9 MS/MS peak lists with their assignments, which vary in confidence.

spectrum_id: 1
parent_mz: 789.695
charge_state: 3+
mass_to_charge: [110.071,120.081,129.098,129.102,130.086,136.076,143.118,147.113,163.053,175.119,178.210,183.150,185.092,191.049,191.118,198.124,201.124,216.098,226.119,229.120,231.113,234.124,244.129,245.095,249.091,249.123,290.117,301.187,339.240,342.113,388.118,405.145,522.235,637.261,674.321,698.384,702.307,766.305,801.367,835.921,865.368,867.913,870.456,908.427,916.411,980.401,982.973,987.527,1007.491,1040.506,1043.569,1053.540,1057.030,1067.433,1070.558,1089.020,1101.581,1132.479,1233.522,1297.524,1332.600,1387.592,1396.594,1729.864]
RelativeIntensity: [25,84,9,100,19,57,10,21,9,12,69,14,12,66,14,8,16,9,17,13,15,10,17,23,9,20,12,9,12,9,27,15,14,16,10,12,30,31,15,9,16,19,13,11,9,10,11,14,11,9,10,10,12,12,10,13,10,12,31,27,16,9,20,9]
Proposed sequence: (ac)-M(ox)VDLDPIKVTESDVEDEM(ox)AR isolated at M+1
Est. probability: 0.99
Share of listed intensity explained: 27%
Matched peaks: [(175.119, "y1"), (522.235, "y4"), (637.261, "y5"), (702.307, "y6-CH4SO"), (766.305, "y6"), (801.367, "y7-CH4SO"), (835.921, "y15-CH4SO++"), (865.368, "y7"), (867.913, "y15++"), (916.411, "y8-CH4SO"), (980.401, "y8"), (1057.030, "y19-CH4SO++"), (1067.433, "y9"), (1089.020, "y19++"), (1132.479, "y10-CH4SO"), (1233.522, "y11-CH4SO"), (1297.524, "y11"), (1332.600, "y12-CH4SO"), (1396.594, "y12")]

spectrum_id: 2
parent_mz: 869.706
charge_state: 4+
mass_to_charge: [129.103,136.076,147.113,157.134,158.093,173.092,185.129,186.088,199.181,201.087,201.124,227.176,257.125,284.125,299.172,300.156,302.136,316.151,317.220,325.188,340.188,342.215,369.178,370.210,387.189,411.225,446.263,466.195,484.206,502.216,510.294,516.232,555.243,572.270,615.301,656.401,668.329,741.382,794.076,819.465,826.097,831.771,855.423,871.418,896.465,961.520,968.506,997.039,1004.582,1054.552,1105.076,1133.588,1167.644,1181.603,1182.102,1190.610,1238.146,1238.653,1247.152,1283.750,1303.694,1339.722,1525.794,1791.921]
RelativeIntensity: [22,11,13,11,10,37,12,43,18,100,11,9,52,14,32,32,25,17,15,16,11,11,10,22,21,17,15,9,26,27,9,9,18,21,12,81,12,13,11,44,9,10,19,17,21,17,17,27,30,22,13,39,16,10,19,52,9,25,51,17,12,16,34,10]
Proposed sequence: no peptide assigned

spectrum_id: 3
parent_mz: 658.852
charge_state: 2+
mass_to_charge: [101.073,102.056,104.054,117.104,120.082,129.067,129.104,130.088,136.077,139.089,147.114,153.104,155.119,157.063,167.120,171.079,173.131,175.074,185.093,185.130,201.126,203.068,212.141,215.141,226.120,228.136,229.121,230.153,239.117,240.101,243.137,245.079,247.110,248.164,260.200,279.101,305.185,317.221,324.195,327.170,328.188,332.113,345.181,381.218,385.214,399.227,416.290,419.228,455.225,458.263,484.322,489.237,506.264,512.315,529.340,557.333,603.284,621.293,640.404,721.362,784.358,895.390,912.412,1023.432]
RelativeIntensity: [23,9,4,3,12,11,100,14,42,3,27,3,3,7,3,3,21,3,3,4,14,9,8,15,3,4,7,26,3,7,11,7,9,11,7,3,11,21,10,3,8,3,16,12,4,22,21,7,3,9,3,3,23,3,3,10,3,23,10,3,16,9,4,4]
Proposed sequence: KTN(deam)LLKN(deam)Y(ph)IK
Est. probability: 0.80
Other contenders: KTN(deam)LLKNY(ph)IK isolated at M+1 (confidence 0.15)
Matched peaks for the leading candidate: [(129.104, "y1-H2O"), (130.088, "y1-NH3"), (136.077, "Imm-Y"), (147.114, "y1"), (212.141, "b2-H2O"), (230.153, "b2"), (260.200, "y2"), (327.170, "b3-H2O"), (345.181, "b3"), (399.227, "b7-NH3++"), (458.263, "b4")]

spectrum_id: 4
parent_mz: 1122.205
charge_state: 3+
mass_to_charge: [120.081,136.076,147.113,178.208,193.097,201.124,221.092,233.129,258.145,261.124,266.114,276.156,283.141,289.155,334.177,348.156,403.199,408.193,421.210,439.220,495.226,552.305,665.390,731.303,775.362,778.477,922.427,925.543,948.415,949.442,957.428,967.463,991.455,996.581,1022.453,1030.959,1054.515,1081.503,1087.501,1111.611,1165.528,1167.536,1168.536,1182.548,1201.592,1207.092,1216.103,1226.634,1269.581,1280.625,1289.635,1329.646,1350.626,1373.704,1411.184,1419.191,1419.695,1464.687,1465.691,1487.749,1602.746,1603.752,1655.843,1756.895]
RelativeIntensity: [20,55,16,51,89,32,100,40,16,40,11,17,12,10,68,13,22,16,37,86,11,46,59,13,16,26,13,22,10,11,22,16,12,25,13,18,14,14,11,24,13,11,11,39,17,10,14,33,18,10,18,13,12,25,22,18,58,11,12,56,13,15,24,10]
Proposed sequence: unknown

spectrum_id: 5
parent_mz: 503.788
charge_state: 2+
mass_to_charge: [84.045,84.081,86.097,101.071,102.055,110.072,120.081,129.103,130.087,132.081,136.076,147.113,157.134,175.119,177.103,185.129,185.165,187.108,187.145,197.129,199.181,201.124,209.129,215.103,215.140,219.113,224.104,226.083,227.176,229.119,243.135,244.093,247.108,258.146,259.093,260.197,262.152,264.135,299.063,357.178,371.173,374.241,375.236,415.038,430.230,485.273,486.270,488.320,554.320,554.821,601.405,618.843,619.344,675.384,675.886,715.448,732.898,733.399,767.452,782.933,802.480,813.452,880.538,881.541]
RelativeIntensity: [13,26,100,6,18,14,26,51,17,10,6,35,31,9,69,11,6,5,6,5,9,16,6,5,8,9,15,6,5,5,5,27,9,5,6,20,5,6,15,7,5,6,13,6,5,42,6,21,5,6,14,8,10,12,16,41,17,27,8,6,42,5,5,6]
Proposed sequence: no reliable match

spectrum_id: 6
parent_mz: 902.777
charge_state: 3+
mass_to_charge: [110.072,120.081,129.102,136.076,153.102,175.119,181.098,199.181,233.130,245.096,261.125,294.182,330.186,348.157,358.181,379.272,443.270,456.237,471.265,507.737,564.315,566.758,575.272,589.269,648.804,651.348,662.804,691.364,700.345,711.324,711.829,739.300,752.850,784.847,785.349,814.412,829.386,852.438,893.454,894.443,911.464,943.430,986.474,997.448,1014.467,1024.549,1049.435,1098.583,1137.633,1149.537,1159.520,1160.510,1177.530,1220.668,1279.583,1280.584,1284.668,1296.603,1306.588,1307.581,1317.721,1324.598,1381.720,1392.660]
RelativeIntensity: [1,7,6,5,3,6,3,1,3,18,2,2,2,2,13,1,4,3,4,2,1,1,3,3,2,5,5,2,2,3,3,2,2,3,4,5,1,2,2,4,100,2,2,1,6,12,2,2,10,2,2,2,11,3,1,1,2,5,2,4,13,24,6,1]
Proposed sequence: FKETGHENAYFPM(ox)LIPYSFLER isolated at M+1
Est. probability: 0.99
Share of listed intensity explained: 89%
Matched peaks: [(110.072, "Imm-H"), (120.081, "Imm-F"), (136.076, "Imm-Y"), (175.119, "y1"), (233.130, "internal M(ox)L-CO"), (245.096, "internal PM(ox)"), (261.125, "internal M(ox)L"), (348.157, "internal PYS"), (358.181, "internal PM(ox)L"), (456.237, "y7++"), (471.265, "internal PM(ox)LI"), (507.737, "b9++"), (564.315, "y4"), (589.269, "b10++"), (651.348, "y5"), (662.804, "b11++"), (691.364, "y11++"), (700.345, "b6"), (711.324, "b12++"), (711.829, "b12++ isotope"), (784.847, "b13++"), (785.349, "b13++ isotope"), (814.412, "y6"), (829.386, "b7"), (893.454, "y7-H2O"), (894.443, "y7-NH3"), (911.464, "y7"), (943.430, "b8"), (986.474, "a9"), (997.448, "b9-NH3"), (1014.467, "b9"), (1024.549, "y8"), (1137.633, "y9"), (1149.537, "a10"), (1159.520, "b10-H2O"), (1160.510, "b10-NH3"), (1177.530, "b10"), (1220.668, "y10-CH4SO"), (1284.668, "y10"), (1296.603, "a11"), (1306.588, "b11-H2O"), (1307.581, "b11-NH3"), (1317.721, "y11-CH4SO"), (1324.598, "b11"), (1381.720, "y11")]

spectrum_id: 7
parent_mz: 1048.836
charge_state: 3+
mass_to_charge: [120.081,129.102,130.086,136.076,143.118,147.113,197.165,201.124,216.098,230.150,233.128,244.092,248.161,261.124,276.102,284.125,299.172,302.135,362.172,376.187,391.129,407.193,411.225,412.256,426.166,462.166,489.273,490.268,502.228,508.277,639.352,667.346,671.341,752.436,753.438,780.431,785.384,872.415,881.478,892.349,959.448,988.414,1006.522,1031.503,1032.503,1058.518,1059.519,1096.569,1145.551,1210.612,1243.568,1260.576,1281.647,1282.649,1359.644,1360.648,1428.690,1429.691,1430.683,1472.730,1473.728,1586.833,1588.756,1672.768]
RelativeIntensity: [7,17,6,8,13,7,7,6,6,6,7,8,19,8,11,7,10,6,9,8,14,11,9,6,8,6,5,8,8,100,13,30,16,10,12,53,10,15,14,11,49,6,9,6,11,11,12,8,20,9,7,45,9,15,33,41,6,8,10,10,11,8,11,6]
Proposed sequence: KYDFLITTNNAM(ox)QDIVDSVSSNYPYTK isolated at M+1
Est. probability: 0.95
Share of listed intensity explained: 86%
Matched peaks: [(120.081, "Imm-F"), (129.102, "y1-H2O"), (130.086, "y1-NH3"), (136.076, "Imm-Y"), (147.113, "y1"), (216.098, "internal TN"), (230.150, "y2-H2O"), (233.128, "internal YP-CO"), (244.092, "internal QD"), (248.161, "y2"), (261.124, "internal YP"), (276.102, "internal M(ox)Q"), (284.125, "internal VDS-H2O"), (302.135, "internal VDS"), (362.172, "internal PYT"), (376.187, "internal DFL"), (391.129, "internal M(ox)QD"), (407.193, "b3"), (411.225, "y3"), (426.166, "internal YDF"), (462.166, "internal AM(ox)QD"), (489.273, "internal DFLI"), (490.268, "y4-H2O"), (508.277, "y4"), (639.352, "a5"), (667.346, "b5"), (671.341, "y5"), (752.436, "a6"), (753.438, "a6 isotope"), (780.431, "b6"), (785.384, "y6"), (872.415, "y7"), (881.478, "b7"), (959.448, "y8"), (1058.518, "y9"), (1059.519, "y9 isotope"), (1096.569, "b9"), (1145.551, "y10"), (1210.612, "b10"), (1260.576, "y11"), (1281.647, "b11"), (1282.649, "b11 isotope"), (1359.644, "y12"), (1360.648, "y24-NH3++"), (1428.690, "b12"), (1429.691, "b12 isotope"), (1430.683, "b12 2nd isotope"), (1472.730, "y13"), (1473.728, "y13 isotope")]

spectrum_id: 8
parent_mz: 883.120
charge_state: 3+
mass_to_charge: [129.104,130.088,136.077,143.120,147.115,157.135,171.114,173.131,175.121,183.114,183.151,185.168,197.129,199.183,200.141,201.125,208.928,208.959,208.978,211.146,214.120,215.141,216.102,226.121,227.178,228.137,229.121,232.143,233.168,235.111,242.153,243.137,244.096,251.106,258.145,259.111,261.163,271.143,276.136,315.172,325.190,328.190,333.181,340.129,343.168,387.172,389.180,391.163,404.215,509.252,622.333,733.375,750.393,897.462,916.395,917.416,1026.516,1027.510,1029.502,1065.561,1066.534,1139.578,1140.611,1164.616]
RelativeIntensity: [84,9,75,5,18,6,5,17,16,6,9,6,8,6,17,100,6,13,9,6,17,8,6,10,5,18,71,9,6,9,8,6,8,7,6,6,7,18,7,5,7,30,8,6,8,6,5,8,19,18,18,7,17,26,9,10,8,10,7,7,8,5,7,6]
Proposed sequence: unknown

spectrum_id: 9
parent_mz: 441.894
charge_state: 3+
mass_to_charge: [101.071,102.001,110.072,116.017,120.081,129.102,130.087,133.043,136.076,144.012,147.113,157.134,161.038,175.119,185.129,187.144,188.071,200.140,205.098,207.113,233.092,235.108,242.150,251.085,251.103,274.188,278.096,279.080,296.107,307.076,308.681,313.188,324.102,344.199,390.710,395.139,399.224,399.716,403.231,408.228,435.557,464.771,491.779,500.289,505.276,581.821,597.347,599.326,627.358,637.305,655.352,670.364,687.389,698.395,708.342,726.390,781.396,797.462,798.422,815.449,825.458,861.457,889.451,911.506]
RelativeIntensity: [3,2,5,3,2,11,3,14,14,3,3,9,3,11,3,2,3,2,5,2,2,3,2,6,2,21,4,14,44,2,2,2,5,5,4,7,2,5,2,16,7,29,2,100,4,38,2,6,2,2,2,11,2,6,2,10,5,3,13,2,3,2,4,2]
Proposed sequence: C(cam)YAIQAGREVR isolated at M+1
Est. probability: 0.99
Share of listed intensity explained: 75%
Matched peaks: [(101.071, "Imm-Q"), (133.043, "a1"), (136.076, "Imm-Y"), (157.134, "internal AI-CO"), (175.119, "y1"), (185.129, "internal AI"), (207.113, "internal YA-CO"), (235.108, "internal YA"), (242.150, "internal IQ"), (274.188, "y2"), (296.107, "a2"), (308.681, "y5++"), (313.188, "internal AIQ"), (324.102, "b2"), (344.199, "y6++"), (395.139, "b3"), (399.224, "y7-H2O++"), (399.716, "y7-NH3++"), (403.231, "y3"), (408.228, "y7++"), (435.557, "precursor-H2O+++"), (464.771, "y8++"), (491.779, "y9-NH3++"), (500.289, "y9++"), (581.821, "y10++"), (599.326, "y5-NH3"), (670.364, "y6-NH3"), (687.389, "y6"), (798.422, "y7-NH3"), (815.449, "y7"), (911.506, "y8-NH3")]

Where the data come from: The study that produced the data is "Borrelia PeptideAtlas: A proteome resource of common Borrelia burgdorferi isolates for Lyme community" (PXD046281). Species: Borreliella burgdorferi. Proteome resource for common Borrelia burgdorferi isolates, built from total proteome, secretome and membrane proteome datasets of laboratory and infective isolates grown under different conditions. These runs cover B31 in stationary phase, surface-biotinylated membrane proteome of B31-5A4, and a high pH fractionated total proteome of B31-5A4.